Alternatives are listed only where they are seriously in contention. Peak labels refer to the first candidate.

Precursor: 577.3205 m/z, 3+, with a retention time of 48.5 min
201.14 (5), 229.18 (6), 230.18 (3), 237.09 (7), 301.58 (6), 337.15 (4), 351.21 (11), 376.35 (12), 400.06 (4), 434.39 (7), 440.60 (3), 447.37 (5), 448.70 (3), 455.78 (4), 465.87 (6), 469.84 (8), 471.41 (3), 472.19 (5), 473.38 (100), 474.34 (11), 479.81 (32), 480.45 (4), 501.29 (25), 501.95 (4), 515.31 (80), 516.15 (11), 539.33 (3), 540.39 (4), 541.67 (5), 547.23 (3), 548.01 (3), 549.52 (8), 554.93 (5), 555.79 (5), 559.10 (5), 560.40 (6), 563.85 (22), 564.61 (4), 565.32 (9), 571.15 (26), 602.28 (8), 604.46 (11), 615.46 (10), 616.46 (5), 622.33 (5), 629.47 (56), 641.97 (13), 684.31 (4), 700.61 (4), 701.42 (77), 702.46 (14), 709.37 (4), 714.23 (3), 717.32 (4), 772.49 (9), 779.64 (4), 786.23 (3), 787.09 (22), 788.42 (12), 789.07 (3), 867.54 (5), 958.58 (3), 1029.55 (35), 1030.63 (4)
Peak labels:
y1: 376.35
y3: 604.46
y5: 772.49
b3: 602.28
b6: 958.58
b6^2: 479.81
b8^2: 563.85
b4^2 or y4^2: 351.21
y2 or b2: 473.38
y7^2 or b7^2: 515.31
y9^2 or b9^2: 629.47
y4 or b4: 701.42
y7 or b7: 1029.55
Putative peptide: (+229.16)-RSEVPC(+57.02)APMPK(+229.16)
Confidence in the match: 0.99
Mods: a TMT 6/10/11-plex tag on the N-terminus, carbamidomethylation on C6 and a TMT 6/10/11-plex tag on K11
Formula: C69[13C]8H130N18[15N]2O20S2
Monoisotopic mass: 1728.9421 Da
Matched intensity: 57%
Backbone bonds with an ion: 4 of 10
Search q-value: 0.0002
From protein: Ribonucleases P/MRP protein subunit POP1 (POP1, Q99575)
Location: 740-750
Taxon: Homo sapiens
Observed mass: 1728.940 Da
Residues whose order the peaks leave open: R1-E3, V4-C6, A7-P8, M9-P10

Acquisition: Derived from Homo sapiens. Recorded for this sample: fraction: 2. The peptides result from digestion with trypsin. Instrument = Orbitrap Fusion Lumos; fragmentation = CID. The fragment scans are low resolution (about ±0.5 m/z).